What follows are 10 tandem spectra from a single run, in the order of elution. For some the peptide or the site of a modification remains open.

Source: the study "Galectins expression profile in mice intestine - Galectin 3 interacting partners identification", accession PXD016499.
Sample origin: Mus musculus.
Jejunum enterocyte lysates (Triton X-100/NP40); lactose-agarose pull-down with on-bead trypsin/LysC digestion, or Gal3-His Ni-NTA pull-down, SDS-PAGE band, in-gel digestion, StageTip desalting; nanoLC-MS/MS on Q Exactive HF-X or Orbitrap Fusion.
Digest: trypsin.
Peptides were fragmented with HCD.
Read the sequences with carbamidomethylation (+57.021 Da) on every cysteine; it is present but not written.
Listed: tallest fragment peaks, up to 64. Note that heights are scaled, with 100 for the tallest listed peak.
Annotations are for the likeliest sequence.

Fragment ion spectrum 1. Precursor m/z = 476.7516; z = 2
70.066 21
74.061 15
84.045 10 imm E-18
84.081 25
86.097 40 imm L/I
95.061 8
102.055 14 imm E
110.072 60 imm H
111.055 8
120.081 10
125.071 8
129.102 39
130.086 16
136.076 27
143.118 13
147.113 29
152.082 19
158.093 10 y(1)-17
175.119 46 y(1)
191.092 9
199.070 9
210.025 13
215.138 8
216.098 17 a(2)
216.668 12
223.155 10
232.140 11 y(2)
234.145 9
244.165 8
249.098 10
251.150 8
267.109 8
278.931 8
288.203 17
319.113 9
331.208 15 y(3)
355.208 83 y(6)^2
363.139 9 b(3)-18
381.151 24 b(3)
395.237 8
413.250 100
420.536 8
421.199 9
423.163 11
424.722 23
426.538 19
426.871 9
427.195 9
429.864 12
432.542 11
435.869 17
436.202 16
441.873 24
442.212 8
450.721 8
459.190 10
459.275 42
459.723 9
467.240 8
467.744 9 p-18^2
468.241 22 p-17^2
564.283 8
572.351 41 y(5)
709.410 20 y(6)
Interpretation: NEHIQVGR [99%]
Calculated monoisotopic mass: 951.4886 Da
Error: +0.0 ppm
Bonds covered: 5 of 7
Protein match: DnaJ homolog subfamily C member 10 (Dnajc10, Q9DC23)
Residues the ladder does not order: N1-E2, I4-Q5

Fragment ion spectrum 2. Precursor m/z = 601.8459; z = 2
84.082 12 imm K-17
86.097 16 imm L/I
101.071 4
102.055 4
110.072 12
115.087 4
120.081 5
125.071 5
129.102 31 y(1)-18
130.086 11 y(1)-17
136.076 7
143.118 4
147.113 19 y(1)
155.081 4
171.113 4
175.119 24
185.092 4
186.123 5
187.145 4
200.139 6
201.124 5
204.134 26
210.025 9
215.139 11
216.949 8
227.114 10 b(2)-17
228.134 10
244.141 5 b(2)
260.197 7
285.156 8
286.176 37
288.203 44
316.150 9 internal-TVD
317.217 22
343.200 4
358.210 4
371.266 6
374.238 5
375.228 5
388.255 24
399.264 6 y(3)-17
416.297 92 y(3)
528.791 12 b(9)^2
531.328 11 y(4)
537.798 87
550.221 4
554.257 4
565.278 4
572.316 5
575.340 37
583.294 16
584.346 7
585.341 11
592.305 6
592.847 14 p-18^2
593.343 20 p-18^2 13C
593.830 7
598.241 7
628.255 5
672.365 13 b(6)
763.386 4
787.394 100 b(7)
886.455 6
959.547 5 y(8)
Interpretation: SRLTVDDIRK [90%]
Calculated monoisotopic mass: 1201.6779 Da
Error: -0.5 ppm
Bonds covered: 4 of 9
Protein match: Glucose-6-phosphate 1-dehydrogenase X (G6pdx, Q00612)
Residues the ladder does not order: S1-R2, L3-D6, I8-R9

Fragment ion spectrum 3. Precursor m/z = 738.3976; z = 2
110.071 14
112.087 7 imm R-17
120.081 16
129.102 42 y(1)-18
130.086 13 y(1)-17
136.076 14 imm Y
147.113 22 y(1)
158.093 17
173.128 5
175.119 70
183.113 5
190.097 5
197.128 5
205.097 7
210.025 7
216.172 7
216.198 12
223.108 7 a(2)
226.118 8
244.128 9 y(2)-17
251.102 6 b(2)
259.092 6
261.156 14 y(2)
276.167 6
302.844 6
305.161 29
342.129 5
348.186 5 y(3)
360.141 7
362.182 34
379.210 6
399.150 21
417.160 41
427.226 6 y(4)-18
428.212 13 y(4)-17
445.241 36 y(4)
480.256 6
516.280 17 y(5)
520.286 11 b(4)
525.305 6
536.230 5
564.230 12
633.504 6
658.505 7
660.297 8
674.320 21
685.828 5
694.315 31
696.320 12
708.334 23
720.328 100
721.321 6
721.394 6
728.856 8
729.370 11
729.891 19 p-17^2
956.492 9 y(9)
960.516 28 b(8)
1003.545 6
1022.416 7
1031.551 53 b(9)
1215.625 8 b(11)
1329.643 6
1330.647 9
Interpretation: SYLRPITEAPSNK [99%]
Calculated monoisotopic mass: 1474.7780 Da
Error: +1.8 ppm
Bonds covered: 7 of 12
Protein match: DENN domain-containing protein 4C (Dennd4c, A6H8H2)
Residues the ladder does not order: S1-Y2, L3-R4, P5-E8

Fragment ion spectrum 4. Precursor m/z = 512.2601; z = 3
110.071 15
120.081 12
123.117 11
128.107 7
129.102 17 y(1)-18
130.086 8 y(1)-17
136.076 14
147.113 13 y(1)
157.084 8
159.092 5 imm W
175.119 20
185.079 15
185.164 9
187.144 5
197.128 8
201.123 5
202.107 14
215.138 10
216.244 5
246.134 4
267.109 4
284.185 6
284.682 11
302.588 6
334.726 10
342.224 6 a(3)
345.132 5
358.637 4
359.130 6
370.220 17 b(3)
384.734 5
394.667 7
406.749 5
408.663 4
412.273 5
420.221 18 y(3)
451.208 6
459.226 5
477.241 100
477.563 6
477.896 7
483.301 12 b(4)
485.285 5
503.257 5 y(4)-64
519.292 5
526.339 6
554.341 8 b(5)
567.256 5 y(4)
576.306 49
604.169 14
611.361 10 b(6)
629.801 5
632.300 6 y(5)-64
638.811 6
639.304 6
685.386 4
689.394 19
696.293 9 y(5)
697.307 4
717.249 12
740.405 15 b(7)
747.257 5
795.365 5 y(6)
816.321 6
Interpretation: RNVLAGEVEM[+15.9949]SWK [99%]
Calculated monoisotopic mass: 1533.7610 Da
Error: -1.6 ppm
Bonds covered: 9 of 12
Protein match: Villin-1 (Vil1, Q62468)
Residues the ladder does not order: R1-V3, S11-W12

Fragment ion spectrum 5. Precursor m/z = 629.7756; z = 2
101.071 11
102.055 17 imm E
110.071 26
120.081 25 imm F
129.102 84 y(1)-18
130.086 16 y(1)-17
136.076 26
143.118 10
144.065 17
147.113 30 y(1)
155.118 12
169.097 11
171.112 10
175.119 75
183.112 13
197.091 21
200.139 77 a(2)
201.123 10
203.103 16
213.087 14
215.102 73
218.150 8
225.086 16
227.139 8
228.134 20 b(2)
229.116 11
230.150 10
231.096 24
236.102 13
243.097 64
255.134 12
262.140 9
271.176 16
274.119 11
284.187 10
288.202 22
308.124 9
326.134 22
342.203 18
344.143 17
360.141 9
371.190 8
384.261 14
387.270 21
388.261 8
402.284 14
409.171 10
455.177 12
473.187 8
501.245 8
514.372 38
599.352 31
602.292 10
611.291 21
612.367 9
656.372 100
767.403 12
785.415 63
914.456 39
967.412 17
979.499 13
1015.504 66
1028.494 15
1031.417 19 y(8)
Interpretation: NISCEVDM[+15.9949]FK [60%]

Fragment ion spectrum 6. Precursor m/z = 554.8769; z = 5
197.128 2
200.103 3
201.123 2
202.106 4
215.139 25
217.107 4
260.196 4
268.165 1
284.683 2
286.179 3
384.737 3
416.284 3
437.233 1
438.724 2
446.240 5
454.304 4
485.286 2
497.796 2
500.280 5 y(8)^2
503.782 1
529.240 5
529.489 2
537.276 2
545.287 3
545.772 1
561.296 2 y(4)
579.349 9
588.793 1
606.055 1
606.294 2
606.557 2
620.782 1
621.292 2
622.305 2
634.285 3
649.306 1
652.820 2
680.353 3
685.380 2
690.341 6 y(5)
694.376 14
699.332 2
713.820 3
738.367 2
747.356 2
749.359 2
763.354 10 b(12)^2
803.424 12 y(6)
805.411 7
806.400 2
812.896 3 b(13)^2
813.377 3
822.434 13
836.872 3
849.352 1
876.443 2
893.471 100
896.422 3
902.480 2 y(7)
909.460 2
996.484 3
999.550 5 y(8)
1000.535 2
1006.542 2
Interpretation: VWAHYEERPVEEVM[+15.9949]PVLEEKER [90%]
Calculated monoisotopic mass: 2769.3432 Da
Error: +1.8 ppm
Bonds covered: 7 of 21
Protein match: Staphylococcal nuclease domain-containing protein 1 (Snd1, Q78PY7)
Residues the ladder does not order: V1-E12, E19-R22
Another precursor seems to contribute: TIAQDYGVLK, 2+, precursor 554.31. Ions: b(2) 215.139, y(2) 260.196, y(4) 416.284, y(5) 579.349, y(6) 694.376, y(7) 822.434, y(8) 893.471

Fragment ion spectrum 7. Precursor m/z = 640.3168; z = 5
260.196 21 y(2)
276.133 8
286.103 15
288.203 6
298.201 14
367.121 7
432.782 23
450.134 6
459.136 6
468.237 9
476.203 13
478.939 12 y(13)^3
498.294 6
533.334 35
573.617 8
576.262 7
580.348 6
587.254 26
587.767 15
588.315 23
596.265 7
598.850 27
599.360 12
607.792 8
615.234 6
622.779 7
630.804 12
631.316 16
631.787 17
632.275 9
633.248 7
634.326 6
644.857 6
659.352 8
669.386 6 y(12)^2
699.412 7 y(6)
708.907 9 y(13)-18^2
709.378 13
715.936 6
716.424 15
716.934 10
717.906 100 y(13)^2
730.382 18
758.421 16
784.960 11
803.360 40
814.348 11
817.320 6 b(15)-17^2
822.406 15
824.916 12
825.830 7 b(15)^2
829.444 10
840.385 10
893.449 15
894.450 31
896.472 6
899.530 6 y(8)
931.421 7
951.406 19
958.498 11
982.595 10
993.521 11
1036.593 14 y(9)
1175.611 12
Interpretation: EGSEFTCPDKNPSNSIPTTVHSLRPADIK [90%]
Calculated monoisotopic mass: 3196.5459 Da
Error: +0.5 ppm
Bonds covered: 7 of 28
Protein match: Phospholipase B1, membrane-associated (Plb1, Q3TTY0)
Residues the ladder does not order: E1-S15, T18-V20, S22-L23, R24-D27, I28-K29

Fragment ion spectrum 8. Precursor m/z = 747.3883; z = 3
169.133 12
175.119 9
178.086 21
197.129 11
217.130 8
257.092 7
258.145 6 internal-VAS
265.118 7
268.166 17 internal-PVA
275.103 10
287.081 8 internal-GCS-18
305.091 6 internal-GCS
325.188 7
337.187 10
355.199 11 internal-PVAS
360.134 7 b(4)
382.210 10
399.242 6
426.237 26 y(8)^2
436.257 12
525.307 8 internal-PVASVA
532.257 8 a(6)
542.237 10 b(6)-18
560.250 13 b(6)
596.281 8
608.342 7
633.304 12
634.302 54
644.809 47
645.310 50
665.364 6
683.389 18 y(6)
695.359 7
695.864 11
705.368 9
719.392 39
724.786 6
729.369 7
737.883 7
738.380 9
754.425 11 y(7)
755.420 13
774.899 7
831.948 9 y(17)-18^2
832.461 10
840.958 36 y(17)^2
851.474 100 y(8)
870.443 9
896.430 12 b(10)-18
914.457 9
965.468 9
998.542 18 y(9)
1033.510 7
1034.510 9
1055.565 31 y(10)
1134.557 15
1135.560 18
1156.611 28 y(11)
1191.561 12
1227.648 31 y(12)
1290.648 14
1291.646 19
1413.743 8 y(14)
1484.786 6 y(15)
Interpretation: AAGCSIPVASVATGFPAGQTHLK [99%]
Calculated monoisotopic mass: 2239.1419 Da
Error: +0.5 ppm
Bonds covered: 11 of 22
Protein match: Deoxyribose-phosphate aldolase (Dera, Q91YP3)
Residues the ladder does not order: A1-C4, S5-I6, P7-V8, S10-V11, G18-K23

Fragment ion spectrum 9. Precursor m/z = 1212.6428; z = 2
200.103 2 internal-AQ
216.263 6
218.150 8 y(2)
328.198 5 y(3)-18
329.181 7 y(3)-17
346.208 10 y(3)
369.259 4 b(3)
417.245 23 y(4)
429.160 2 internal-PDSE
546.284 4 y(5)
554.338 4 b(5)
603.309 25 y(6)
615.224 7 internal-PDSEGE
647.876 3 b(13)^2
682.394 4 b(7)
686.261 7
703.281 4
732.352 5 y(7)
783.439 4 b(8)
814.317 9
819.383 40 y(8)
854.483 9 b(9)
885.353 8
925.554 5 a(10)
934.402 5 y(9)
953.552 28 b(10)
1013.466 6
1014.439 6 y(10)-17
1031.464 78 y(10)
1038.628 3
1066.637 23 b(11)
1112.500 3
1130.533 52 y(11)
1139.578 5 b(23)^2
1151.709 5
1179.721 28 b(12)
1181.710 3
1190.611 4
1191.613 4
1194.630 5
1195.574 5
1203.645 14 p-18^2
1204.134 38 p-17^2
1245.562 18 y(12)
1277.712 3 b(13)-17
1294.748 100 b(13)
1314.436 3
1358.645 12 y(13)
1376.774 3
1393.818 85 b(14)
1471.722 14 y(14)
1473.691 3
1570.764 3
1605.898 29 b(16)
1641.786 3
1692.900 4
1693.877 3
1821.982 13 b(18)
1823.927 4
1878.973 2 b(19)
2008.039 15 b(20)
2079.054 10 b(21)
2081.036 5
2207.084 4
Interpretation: RLVGQGATAVLLDVPDSEGEAQAK [99%]
Calculated monoisotopic mass: 2423.2656 Da
Error: +2.2 ppm
Bonds covered: 19 of 23
Protein match: 3-hydroxyacyl-CoA dehydrogenase type-2 (Hsd17b10, A2AFQ2)
Residues the ladder does not order: R1-V3, G4-Q5, G6-A7

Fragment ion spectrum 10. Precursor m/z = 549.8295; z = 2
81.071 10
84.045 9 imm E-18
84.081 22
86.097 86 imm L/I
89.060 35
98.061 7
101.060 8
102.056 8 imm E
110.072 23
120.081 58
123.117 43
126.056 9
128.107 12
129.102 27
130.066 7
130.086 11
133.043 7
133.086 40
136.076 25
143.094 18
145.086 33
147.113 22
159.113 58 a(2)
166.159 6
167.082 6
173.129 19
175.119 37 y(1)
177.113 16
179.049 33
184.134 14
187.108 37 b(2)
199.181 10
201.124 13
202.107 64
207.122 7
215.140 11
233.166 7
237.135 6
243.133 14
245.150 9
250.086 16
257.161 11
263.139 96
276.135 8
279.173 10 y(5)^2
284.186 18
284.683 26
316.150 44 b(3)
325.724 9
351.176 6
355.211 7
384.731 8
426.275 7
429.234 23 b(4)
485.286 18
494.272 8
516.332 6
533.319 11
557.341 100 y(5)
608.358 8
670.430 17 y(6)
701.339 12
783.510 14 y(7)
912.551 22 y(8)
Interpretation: SVELIPLTAR [98%]
Calculated monoisotopic mass: 1097.6445 Da
Error: -0.0 ppm
Bonds covered: 5 of 9
Protein match: Ral GTPase-activating protein subunit alpha-2 (Ralgapa2, A3KGS3)
Residues the ladder does not order: S1-V2, P6-A9